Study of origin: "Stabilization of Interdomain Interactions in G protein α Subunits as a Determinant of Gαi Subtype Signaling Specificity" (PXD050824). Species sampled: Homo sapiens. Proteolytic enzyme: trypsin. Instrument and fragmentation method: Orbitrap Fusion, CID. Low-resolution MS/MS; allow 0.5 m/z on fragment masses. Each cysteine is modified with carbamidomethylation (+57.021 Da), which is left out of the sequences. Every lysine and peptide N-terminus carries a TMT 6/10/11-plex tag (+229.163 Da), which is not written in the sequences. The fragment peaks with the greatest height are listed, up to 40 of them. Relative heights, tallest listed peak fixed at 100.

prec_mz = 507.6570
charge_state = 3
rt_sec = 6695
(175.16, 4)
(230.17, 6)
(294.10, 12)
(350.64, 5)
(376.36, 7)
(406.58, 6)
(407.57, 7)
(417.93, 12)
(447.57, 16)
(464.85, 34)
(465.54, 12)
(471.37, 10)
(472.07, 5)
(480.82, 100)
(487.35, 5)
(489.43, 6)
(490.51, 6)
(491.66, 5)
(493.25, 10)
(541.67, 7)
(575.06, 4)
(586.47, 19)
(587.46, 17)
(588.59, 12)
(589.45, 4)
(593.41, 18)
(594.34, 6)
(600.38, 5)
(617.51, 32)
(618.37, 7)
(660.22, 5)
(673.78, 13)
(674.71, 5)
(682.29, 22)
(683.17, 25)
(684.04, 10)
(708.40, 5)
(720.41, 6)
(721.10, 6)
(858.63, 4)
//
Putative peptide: KLIDTFGIR
Est. probability: 99%
Mods: only the fixed ones | Molecular formula: C65[13C]8H123N15[15N]2O17 | Monoisotopic mass: 1519.9492 Da | Explained intensity: 25% | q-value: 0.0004 | From protein: Frizzled-6 (FZD6, O60353) | Neutral mass: 1519.949 Da
Peak labels:
  175.16 y1
  294.10 b1++
  464.85 b4++
  593.41 y5
  594.34 y5 13C
  617.51 b7++
  673.78 b8++
  708.40 y6